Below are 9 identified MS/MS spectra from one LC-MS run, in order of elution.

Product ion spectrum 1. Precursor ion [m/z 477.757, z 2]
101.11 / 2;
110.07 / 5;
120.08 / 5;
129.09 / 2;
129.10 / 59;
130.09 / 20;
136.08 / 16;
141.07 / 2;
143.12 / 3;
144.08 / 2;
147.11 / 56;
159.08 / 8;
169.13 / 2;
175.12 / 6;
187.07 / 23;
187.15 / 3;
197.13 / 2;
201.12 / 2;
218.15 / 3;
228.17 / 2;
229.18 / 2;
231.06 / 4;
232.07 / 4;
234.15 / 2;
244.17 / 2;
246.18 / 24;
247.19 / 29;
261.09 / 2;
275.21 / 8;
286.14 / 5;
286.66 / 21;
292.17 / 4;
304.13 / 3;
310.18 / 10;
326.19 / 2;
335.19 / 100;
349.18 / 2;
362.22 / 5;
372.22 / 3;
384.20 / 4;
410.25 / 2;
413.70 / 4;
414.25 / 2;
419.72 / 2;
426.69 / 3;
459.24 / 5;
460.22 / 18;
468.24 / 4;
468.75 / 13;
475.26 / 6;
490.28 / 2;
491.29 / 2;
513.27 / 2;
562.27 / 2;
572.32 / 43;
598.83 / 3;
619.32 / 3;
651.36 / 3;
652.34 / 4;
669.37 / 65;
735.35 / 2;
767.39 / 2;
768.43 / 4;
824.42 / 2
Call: GEVPPGTAAR [99%]
Formula: C40H67N13O14 | Measured neutral mass: 953.499 Da
What each peak is: 335.19 (y7++) | 669.37 (y7) | 572.32 (y6) | 187.07 (b2) | 286.66 (y6++) | 468.75 (prec-H2O++) | 159.08 (a2) | 175.12 (y1) | 475.26 (y5) | 286.14 (b3) | 768.43 (y8) | 652.34 (y7-NH3) | 651.36 (y7-H2O) | 197.13 (int(VP)) | 326.19 (y7-H2O++) | 169.13 (int(VP-CO))

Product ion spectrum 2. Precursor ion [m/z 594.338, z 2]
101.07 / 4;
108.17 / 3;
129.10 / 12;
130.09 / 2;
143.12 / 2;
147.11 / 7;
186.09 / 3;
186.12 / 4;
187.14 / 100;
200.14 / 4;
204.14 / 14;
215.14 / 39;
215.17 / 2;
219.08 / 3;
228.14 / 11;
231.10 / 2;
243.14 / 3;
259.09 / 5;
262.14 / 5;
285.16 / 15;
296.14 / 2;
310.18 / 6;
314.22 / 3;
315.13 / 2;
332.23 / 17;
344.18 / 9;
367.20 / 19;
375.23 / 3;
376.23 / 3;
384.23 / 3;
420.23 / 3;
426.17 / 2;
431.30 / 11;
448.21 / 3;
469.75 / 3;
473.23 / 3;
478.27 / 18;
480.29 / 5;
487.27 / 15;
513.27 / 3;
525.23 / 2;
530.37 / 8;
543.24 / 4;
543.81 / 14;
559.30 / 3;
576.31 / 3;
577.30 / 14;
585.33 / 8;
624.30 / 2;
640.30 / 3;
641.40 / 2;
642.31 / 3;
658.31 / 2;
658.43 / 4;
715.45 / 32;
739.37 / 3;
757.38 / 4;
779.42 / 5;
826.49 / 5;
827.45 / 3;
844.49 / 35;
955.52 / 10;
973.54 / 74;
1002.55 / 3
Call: TLEEGQVVKGK [99%]
Formula: C51H90N14O18 | Measured neutral mass: 1186.661 Da
What each peak is: 187.14 (a2) | 973.54 (y9) | 215.14 (b2) | 844.49 (y8) | 715.45 (y7) | 478.27 (y9-H2O++) | 332.23 (y3) | 285.16 (int(GQV)) | 487.27 (y9++) | 543.81 (y10++) | 204.14 (y2) | 129.10 (y1-H2O) | 228.14 (int(QV)) | 431.30 (y4) | 955.52 (y9-H2O) | 344.18 (b3) | 530.37 (y5) | 585.33 (prec-H2O++) | 147.11 (y1) | 826.49 (y8-H2O) | 259.09 (int(EE)) | 757.38 (b7) | 658.43 (y6) | 200.14 (int(QV-CO)) | 101.07 (immonium Q) | 186.12 (y2-H2O) | 473.23 (b4) | 314.22 (y3-H2O) | 243.14 (int(LE)) | 186.09 (int(GQ)) | 384.23 (int(GQVV)) | 640.30 (b6-H2O) | 739.37 (b7-H2O) | 315.13 (int(EGQ)) | 231.10 (int(EE-CO)) | 641.40 (y6-NH3) | 658.31 (b6) | 130.09 (y1-NH3)

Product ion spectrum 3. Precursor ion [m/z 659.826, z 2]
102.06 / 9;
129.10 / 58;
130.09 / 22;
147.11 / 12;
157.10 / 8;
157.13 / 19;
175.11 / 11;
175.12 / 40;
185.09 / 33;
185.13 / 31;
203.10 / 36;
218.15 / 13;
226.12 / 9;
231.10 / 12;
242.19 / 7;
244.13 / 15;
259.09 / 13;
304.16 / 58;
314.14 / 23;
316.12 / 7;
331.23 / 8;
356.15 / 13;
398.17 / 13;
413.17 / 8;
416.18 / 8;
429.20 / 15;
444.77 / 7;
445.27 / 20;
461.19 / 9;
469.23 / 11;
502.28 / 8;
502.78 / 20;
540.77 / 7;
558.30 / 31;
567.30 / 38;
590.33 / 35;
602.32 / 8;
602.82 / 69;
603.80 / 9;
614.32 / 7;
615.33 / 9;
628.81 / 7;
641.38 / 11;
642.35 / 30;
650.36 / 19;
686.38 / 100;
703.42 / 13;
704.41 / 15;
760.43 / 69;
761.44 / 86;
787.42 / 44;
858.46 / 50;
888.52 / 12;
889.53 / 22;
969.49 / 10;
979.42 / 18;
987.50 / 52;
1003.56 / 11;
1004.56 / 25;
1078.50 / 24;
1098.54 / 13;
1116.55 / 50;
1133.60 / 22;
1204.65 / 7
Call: TTEEATPEEIAK [99%]
Formula: C55H91N13O24 | Measured neutral mass: 1317.637 Da
What each peak is: 686.38 (y6) | 129.10 (y1-H2O) | 987.50 (y9) | 858.46 (y8) | 1116.55 (y10) | 787.42 (y7) | 203.10 (b2) | 185.09 (b2-H2O) | 314.14 (b3-H2O) | 130.09 (y1-NH3) | 356.15 (int(PEE)) | 1098.54 (y10-H2O) | 218.15 (y2) | 147.11 (y1) | 175.11 (a2) | 469.23 (int(PEEI)) | 969.49 (y9-H2O) | 461.19 (b4) | 102.06 (immonium E) | 331.23 (y3)
Apparently also in the isolation window: IAEDKGISSQLR, charge 2, m/z 658.87; its peaks: 185.13 (b2) | 429.20 (b4) | 590.33 (y5) | 614.32 (b6) | 703.42 (y6) | 760.43 (y7) | 888.52 (y8) | 1003.56 (y9)

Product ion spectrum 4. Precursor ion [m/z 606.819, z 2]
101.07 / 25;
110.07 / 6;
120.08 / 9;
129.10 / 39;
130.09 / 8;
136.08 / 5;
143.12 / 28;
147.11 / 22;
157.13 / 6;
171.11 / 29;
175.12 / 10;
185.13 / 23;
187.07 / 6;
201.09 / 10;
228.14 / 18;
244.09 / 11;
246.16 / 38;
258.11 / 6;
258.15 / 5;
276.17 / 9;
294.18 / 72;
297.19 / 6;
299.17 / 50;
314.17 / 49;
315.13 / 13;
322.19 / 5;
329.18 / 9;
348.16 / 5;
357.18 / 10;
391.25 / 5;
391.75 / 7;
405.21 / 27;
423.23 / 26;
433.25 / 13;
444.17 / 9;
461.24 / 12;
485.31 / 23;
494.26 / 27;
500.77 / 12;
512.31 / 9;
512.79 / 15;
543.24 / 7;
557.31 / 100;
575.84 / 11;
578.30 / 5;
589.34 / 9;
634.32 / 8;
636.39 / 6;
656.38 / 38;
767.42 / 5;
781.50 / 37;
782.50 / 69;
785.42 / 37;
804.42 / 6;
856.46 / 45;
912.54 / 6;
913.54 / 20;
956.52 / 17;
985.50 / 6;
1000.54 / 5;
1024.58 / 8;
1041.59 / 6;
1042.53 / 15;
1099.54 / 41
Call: IGGEAEVPVDAR [99%]
Formula: C51H85N15O19 | Measured neutral mass: 1211.623 Da
What each peak is: 557.31 (y5) | 856.46 (y8) | 1099.54 (y11) | 656.38 (y6) | 246.16 (y2) | 785.42 (y7) | 171.11 (b2) | 143.12 (a2) | 228.14 (b3) | 1042.53 (y10) | 315.13 (int(GGEA)) | 244.09 (int(GGE)) | 175.12 (y1) | 357.18 (b4) | 329.18 (a4) | 985.50 (y9) | 258.11 (int(GEA))

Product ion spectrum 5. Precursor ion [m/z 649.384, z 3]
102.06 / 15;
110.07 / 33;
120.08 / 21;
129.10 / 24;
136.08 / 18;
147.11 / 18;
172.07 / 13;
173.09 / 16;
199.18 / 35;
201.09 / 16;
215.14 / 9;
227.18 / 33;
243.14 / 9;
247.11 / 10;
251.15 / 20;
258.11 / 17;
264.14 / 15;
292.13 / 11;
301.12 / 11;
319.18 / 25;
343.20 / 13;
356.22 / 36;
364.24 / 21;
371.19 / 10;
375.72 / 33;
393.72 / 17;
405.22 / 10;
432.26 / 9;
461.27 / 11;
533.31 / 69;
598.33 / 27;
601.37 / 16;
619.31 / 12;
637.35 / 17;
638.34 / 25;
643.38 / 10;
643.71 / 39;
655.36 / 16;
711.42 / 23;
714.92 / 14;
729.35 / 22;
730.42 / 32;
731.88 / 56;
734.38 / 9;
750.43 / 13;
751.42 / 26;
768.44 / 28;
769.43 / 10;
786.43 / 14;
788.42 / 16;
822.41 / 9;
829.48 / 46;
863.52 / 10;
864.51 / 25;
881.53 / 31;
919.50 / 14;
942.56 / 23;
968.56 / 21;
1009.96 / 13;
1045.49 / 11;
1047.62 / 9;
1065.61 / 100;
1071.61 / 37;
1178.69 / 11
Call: QYILHLIPSGILHEGKK [99%]
Formula: C91H148N24O23 | Measured neutral mass: 1945.130 Da
What each peak is: 1065.61 (b9) | 533.31 (b9++) | 643.71 (prec-NH3+++) | 110.07 (immonium H) | 375.72 (b6-H2O++) | 881.53 (b7) | 768.44 (b6) | 598.33 (y5) | 751.42 (b6-NH3) | 319.18 (b5-H2O++) | 864.51 (b7-NH3) | 638.34 (b5-NH3) | 129.10 (y1-H2O) | 711.42 (y6) | 968.56 (y9) | 364.24 (int(ILH)) | 251.15 (int(LH)) | 147.11 (y1) | 136.08 (immonium Y) | 637.35 (b5-H2O) | 655.36 (b5) | 102.06 (immonium E) | 264.14 (a2) | 714.92 (y13++) | 750.43 (b6-H2O) | 292.13 (b2) | 1178.69 (y11) | 461.27 (y4) | 643.38 (prec-H2O+++) | 863.52 (b7-H2O) | 405.22 (b3) | 432.26 (b7-H2O++) | 1047.62 (b9-H2O)
Apparently also in the isolation window: ILEIVEGQVVAK, charge 2, m/z 649.40; its peaks: 227.18 (b2) | 356.22 (b3) | 730.42 (y7) | 829.48 (y8) | 942.56 (y9) | 1071.61 (y10)

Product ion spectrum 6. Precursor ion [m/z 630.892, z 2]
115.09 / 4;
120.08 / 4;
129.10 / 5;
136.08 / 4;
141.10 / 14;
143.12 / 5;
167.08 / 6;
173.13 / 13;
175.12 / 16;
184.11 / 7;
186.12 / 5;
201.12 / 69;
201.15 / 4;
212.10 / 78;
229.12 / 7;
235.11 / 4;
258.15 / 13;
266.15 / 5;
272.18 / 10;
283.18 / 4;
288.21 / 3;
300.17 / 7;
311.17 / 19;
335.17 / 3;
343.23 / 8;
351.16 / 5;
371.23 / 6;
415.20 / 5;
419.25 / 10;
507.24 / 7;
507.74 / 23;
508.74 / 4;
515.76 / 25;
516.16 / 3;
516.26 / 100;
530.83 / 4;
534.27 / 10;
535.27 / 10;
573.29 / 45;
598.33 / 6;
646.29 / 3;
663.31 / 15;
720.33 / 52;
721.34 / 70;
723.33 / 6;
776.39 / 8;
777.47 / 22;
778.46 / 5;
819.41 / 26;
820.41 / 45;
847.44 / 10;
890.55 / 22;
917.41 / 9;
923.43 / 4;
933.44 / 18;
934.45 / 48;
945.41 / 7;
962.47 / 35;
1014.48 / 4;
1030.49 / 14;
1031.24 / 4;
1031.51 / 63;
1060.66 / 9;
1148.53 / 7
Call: SLGIIGFGAIGKK [90%]
Formula: C59H101N15O15 | Measured neutral mass: 1259.769 Da
What each peak is: 201.12 (b2) | 890.55 (y9) | 777.47 (y8) | 173.13 (a2) | 258.15 (b3) | 1060.66 (y11) | 343.23 (a4) | 371.23 (b4) | 129.10 (y1-H2O) | 530.83 (y11++) | 120.08 (immonium F)
Apparently also in the isolation window: DIPNVGEDMLR, charge 2, m/z 629.81; its peaks: 175.12 (y1) | 229.12 (b2) | 288.21 (y2) | 419.25 (y3) | 534.27 (y4) | 720.33 (y6) | 819.41 (y7)

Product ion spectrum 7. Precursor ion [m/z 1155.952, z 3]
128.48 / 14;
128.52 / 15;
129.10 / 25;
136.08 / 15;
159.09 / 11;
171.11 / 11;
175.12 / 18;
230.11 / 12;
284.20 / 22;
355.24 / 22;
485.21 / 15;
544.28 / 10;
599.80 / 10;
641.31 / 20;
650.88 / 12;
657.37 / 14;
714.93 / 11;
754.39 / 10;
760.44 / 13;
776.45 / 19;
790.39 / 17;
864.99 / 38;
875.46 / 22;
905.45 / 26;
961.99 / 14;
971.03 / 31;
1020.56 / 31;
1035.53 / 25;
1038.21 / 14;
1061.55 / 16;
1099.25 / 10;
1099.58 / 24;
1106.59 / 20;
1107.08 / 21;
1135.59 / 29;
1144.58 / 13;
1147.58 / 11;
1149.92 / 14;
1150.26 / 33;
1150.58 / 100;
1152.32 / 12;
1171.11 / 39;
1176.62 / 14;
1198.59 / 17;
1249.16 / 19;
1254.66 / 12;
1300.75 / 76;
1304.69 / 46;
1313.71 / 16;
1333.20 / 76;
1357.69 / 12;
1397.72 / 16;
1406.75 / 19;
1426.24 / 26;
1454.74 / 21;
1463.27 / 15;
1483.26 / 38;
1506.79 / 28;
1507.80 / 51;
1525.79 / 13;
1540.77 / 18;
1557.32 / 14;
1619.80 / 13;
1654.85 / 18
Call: AVIAWNGEKWVGDVPDGGWKPGEKLPFIMIR [90%]
Formula: C163H245N41O41S | Measured neutral mass: 3464.834 Da
What each peak is: 1300.75 (y11) | 1304.69 (y23-NH3++) | 864.99 (y15++) | 1150.26 (prec-NH3+++) | 1020.56 (y18++) | 971.03 (y17++) | 284.20 (b3) | 355.24 (b4) | 1454.74 (y26-NH3++) | 1106.59 (y20++) | 641.31 (int(PDGGWK)) | 1249.16 (y22++) | 776.45 (y6) | 175.12 (y1) | 1397.72 (y25-NH3++) | 1061.55 (y28+++) | 1463.27 (y26++) | 1525.79 (b14) | 1254.66 (b11) | 650.88 (y11++) | 159.09 (immonium W) | 714.93 (y12++) | 171.11 (b2) | 754.39 (b14-H2O++) | 1099.25 (y29+++)

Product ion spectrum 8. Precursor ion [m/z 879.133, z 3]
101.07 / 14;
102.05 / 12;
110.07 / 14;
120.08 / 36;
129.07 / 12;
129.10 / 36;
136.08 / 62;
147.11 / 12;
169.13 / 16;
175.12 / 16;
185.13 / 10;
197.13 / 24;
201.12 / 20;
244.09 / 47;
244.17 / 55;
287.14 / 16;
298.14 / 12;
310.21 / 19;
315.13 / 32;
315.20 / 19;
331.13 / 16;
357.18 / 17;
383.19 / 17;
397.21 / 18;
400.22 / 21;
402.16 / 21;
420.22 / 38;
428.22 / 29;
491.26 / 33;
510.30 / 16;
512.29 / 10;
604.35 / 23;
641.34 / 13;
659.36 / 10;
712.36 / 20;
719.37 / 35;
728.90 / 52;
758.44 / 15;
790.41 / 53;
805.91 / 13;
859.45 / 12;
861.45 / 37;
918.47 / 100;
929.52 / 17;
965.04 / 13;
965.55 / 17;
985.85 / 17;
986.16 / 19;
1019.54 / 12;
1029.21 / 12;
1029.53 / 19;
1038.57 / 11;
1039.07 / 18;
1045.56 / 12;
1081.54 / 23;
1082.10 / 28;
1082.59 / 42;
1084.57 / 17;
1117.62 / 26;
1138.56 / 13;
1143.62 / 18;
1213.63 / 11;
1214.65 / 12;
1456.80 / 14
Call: DTNAASFAADVGIGPTKIDEVVAVFK [90%]
Formula: C118H187N29O39 | Measured neutral mass: 2634.377 Da
What each peak is: 120.08 (immonium F) | 129.10 (y1-H2O) | 1082.10 (y21++) | 1117.62 (y22++) | 197.13 (y3++) | 402.16 (b4) | 1039.07 (y20++ 13C) | 965.55 (y19++ 13C) | 929.52 (y18++) | 331.13 (b3) | 510.30 (y9++) | 758.44 (y14++) | 965.04 (y19++) | 102.05 (immonium E) | 147.11 (y1) | 1038.57 (y20++)

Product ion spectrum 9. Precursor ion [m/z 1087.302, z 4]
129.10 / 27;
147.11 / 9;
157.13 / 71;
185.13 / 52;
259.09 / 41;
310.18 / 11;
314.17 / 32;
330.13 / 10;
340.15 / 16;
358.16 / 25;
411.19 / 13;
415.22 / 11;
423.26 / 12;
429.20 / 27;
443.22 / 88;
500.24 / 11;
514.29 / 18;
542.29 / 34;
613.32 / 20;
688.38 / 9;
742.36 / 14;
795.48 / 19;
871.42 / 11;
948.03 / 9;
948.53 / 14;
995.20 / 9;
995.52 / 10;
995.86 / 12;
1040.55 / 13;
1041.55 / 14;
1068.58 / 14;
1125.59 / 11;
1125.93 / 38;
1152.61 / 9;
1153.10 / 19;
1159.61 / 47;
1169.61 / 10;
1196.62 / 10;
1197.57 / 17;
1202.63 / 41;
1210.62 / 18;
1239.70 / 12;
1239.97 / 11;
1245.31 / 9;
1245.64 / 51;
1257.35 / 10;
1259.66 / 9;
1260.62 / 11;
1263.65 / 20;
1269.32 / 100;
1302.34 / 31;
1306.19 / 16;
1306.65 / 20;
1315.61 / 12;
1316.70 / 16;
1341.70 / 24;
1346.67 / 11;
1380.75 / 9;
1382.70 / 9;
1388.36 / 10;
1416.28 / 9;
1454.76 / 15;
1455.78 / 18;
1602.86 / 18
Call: AIEEVAEETGNPEFAKLVDYMDKGAAIIATEMNPFKLYK [90%]
Formula: C196H305N45O62S2 | Measured neutral mass: 4345.179 Da
What each peak is: 443.22 (b4) | 157.13 (a2) | 185.13 (b2) | 1125.93 (y30+++ 13C) | 542.29 (b5) | 314.17 (b3) | 429.20 (int(EEVA)) | 129.10 (y1-H2O) | 358.16 (int(EEV)) | 1341.70 (y11) | 613.32 (b6) | 1153.10 (y20++ 13C) | 795.48 (y6) | 514.29 (a5) | 340.15 (int(EEV-H2O)) | 1454.76 (y12) | 742.36 (b7) | 1041.55 (y8 13C) | 948.53 (y17++ 13C) | 1068.58 (y28+++) | 1040.55 (y8) | 423.26 (y3) | 415.22 (a4) | 310.18 (y2) | 1125.59 (y30+++) | 871.42 (b8) | 1169.61 (y9) | 330.13 (int(AEE)) | 147.11 (y1) | 1245.31 (y33+++) | 1152.61 (y20++) | 1259.66 (y22++) | 948.03 (y17++)

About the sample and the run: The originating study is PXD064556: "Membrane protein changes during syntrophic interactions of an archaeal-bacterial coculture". Species in the dataset: Nitratidesulfovibrio vulgaris str. Hildenborough and Methanococcus maripaludis S2. Experimental condition: material: whole cells; medium: CCMA medium, anaerobic, 37 °C; time: stationary phase. The digestion used trypsin. Fragmentation by HCD; spectra measured on Orbitrap Exploris 480.